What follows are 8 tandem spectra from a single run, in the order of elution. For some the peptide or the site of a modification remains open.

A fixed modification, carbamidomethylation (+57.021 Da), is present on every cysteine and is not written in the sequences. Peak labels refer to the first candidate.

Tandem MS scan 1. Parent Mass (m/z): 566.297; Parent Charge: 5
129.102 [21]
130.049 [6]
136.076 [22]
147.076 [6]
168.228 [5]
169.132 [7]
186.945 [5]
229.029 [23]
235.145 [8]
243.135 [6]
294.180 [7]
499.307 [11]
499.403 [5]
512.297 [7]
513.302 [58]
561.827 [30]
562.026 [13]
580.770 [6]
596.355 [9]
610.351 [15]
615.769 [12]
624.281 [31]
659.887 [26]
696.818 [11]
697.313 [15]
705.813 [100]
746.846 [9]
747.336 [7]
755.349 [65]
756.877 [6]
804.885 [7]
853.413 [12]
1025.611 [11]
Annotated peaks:
| m/z | ion |
|---|---|
| 747.336 | y_6 |
| 580.770 | y_9++ |
| 624.281 | y_10++ |
| 705.813 | y_11++ |
| 755.349 | y_12++ |
| 804.885 | y_13++ |
| 853.413 | y_14++ |
| 1025.611 | b_9 |
| 513.302 | b_9++ |
| 561.827 | b_10++ |
| 610.351 | b_11++ |
| 659.887 | b_12++ |
| 615.769 | y_10-NH3++ |
| 696.818 | y_11-H2O++ |
| 697.313 | y_11-NH3++ |
| 746.846 | y_12-NH3++ |
| 243.135 | internal-LE |
| 294.180 | internal-VPP |
| 136.076 | Y immonium |
First choice: KNVDKVLEVPPVVYSRQEQEEEGR
Probability: 90%
Modified residues: none; Chemical formula: C122H199N35O42; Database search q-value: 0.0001; Neutral mass: 2826.449 Da

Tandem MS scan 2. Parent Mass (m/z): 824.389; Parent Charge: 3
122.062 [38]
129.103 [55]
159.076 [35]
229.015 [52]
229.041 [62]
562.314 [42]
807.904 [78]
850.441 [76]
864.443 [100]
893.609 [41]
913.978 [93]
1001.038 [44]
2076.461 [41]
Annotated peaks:
| m/z | ion |
|---|---|
| 129.103 | b_2++ |
| 807.904 | b_14++ |
| 864.443 | b_15++ |
| 913.978 | b_16++ |
First choice: KKSPSEARQDVDLCLVSSCEY
Probability: 60%
Next best: none of these, 40%
Neutral mass: 2470.145 Da

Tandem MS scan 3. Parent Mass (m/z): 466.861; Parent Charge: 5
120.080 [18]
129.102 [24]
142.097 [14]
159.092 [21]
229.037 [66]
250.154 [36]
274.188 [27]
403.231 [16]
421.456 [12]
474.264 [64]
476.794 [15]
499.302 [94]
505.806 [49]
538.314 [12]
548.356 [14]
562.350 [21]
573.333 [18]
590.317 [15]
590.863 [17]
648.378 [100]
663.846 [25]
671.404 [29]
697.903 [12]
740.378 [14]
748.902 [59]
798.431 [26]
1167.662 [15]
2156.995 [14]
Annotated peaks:
| m/z | ion |
|---|---|
| 499.302 | y_5 |
| 250.154 | y_5++ |
| 590.317 | b_10++ |
| 663.846 | b_11++ |
| 748.902 | b_13++ |
| 798.431 | b_14++ |
| 740.378 | b_13-NH3++ |
| 120.080 | F immonium |
First choice: KEDLEGHRTLFIGVHVPLGGR
Probability: 90%
Modified residues: none; Chemical formula: C104H168N32O29; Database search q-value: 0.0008; Neutral mass: 2329.269 Da

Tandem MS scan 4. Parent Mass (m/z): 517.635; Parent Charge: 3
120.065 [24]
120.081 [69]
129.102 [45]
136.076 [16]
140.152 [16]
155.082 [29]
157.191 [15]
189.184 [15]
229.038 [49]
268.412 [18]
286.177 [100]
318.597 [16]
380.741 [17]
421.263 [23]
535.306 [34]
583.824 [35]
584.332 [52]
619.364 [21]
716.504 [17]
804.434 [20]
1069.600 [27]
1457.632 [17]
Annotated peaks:
| m/z | ion |
|---|---|
| 286.177 | y_3 |
| 1069.600 | b_9 |
| 535.306 | b_9++ |
| 583.824 | b_10++ |
First choice: KETQRLLAEPVPGI
Probability: 60%
Next best: none of these, 40%
Neutral mass: 1549.883 Da

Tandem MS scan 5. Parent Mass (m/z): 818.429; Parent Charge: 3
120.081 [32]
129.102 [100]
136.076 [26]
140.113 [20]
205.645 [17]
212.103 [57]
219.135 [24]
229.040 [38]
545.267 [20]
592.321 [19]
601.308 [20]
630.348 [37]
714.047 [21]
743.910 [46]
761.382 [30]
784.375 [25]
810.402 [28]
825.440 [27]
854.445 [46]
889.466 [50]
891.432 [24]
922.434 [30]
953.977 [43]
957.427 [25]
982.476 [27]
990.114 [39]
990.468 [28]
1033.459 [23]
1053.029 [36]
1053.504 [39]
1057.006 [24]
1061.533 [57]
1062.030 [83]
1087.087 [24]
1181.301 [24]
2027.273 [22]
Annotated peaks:
| m/z | ion |
|---|---|
| 219.135 | y_2 |
| 129.102 | b_2++ |
| 630.348 | b_11++ |
| 743.910 | b_13++ |
| 825.440 | b_14++ |
| 889.466 | b_16++ |
| 953.977 | b_17++ |
| 1061.533 | b_19++ |
| 1053.029 | b_19-NH3++ |
| 136.076 | Y immonium |
| 1062.030 | b_19++ 13C |
First choice: KKNQM(ox)QIASTLLNYGAETNIVT
Probability: 90%
Modified residues: oxidation on M5; Chemical formula: C105H177N29O36S; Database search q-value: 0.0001; Neutral mass: 2452.265 Da

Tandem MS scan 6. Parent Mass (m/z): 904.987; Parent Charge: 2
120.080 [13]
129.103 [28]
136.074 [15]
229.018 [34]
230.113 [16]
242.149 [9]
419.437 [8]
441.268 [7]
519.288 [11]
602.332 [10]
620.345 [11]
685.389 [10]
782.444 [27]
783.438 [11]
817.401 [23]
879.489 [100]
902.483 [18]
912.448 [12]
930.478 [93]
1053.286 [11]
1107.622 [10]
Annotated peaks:
| m/z | ion |
|---|---|
| 685.389 | y_6 |
| 782.444 | y_7 |
| 879.489 | y_8 |
| 817.401 | b_7 |
| 930.478 | b_8 |
| 242.149 | y_2-H2O |
| 902.483 | a_8 |
| 230.113 | internal-QT |
| 620.345 | internal-PPPVQT |
First choice: KETSEELLPPPVQTQI
Probability: 90%
Modified residues: none; Chemical formula: C80H133N19O28; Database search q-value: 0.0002; Neutral mass: 1807.959 Da

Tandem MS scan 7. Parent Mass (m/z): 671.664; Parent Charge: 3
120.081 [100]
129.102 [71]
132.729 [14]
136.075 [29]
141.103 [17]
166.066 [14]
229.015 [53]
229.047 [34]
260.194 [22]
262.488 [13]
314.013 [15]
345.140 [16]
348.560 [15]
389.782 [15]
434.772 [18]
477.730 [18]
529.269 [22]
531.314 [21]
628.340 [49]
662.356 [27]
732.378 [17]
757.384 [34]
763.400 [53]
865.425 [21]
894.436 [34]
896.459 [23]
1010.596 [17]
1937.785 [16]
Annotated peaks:
| m/z | ion |
|---|---|
| 260.194 | y_2 |
| 531.314 | y_5 |
| 662.356 | y_6 |
| 763.400 | y_7 |
| 894.436 | y_8 |
| 529.269 | b_5 |
| 628.340 | b_6 |
| 757.384 | b_7 |
| 129.102 | y_1-H2O |
| 477.730 | b_9-H2O++ |
| 345.140 | internal-EQS |
| 120.081 | F immonium |
First choice: KNATNVEQSFMTMAAEIK
Probability: 90%
Modified residues: none; Chemical formula: C85H141N23O29S2; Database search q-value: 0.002; Neutral mass: 2011.970 Da

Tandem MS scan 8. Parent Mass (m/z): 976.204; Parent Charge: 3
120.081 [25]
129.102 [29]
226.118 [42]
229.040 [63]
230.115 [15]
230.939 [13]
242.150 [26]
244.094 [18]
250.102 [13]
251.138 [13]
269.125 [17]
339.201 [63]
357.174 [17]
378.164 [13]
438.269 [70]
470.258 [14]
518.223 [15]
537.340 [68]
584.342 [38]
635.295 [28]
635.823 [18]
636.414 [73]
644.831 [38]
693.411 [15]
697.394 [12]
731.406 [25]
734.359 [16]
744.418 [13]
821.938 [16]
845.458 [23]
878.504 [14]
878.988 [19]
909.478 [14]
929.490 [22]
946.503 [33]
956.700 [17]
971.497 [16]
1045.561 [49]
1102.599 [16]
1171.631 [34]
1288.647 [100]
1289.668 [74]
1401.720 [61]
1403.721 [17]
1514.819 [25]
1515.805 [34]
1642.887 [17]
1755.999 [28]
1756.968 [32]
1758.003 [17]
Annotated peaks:
| m/z | ion |
|---|---|
| 250.102 | y_3 |
| 378.164 | y_4 |
| 635.295 | y_7 |
| 734.359 | y_8 |
| 1171.631 | y_12 |
| 584.342 | b_5 |
| 731.406 | b_6 |
| 845.458 | b_7 |
| 946.503 | b_8 |
| 1045.561 | b_9 |
| 1102.599 | b_10 |
| 1288.647 | b_12 |
| 644.831 | b_12++ |
| 1401.720 | b_13 |
| 1514.819 | b_14 |
| 1642.887 | b_15 |
| 821.938 | b_15++ |
| 1755.999 | b_16 |
| 518.223 | y_6-H2O |
| 929.490 | b_8-NH3 |
| 635.823 | b_12-H2O++ |
| 226.118 | internal-PQ |
| 230.115 | internal-TQ |
| 242.150 | internal-LQ |
| 244.094 | internal-QD |
| 339.201 | internal-QLP |
| 357.174 | internal-LQD |
| 438.269 | internal-PQIV |
| 470.258 | internal-DIIQ |
| 537.340 | internal-PQIVV |
| 120.081 | F immonium |
First choice: KLQDVFNTVGADIIQLPQIVVVGTQSSG
Probability: 99%
Modified residues: none; Chemical formula: C130H216N34O42; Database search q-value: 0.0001; Neutral mass: 2925.590 Da

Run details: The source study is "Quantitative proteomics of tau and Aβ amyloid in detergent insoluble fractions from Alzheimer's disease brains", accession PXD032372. The material is from Homo sapiens. Sample details: material: frontal cortex; clinical group: Alzheimer's disease. The protease here was Lys-N. Data were collected with HCD fragmentation on Orbitrap Eclipse.